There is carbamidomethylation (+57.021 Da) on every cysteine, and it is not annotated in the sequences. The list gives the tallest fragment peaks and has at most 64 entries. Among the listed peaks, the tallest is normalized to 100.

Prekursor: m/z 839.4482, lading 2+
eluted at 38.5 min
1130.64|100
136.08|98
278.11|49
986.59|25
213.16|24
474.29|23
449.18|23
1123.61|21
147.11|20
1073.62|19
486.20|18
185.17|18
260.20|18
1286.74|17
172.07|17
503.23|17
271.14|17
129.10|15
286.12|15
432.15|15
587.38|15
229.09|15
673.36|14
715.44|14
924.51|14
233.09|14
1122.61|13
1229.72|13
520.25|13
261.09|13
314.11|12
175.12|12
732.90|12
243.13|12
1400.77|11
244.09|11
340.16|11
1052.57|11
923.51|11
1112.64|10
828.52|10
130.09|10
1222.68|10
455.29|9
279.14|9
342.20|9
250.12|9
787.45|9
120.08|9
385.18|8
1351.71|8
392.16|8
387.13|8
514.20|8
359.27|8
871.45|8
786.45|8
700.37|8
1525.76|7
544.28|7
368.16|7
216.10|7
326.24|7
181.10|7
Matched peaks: 147.11 -> y1 +K, 260.20 -> y2 +L, 359.27 -> y3 +V, 474.29 -> y4 +D, 587.38 -> y5 +I, 715.44 -> y6 +Q, 828.52 -> y7 +L, 986.59 -> y9 +GT, 1073.62 -> y10 +S, 1130.64 -> y11 +G, 1229.72 -> y12 +V, 1286.74 -> y13 +G, 1400.77 -> y14 +N, 278.11 -> b2 +YN, 392.16 -> b3 +N, 449.18 -> b4 +G, 129.10 -> y1-H2O, 130.09 -> y1-NH3, 1112.64 -> y11-H2O, 261.09 -> b2-NH3, 432.15 -> b4-NH3, 250.12 -> a2, 172.07 -> NG internal, 229.09 -> NN internal, 271.14 -> NGV internal, 286.12 -> NNG internal, 385.18 -> NNGV internal, 136.08 -> imm Y
First choice: YNNGVGSGTLQIDVLK
Probability correct: 99%
Also possible: none found
Formula: C73H120N20O25; Monoisotopic mass: 1676.8733 Da; Precursor mass error: +5.1 ppm; Explained intensity: 60%; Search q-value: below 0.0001; Measured neutral mass: 1676.882 Da; Residues whose order the peaks leave open: Y1-N2, G8-T9
Probable second peptide in the scan: LVLEVAQHLGENVVR (2+, m/z 838.48): 175.12 -> y1, 213.16 -> b2, 326.24 -> b3, 455.29 -> b4, 673.36 -> y6, 786.45 -> y7, 923.51 -> y8, 1122.61 -> y10

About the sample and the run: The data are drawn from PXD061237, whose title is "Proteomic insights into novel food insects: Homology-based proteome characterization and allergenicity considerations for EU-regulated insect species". Conditions of this sample: material: dried whole insect powder. For digestion, trypsin was used. Spectrometer: Q Exactive HF.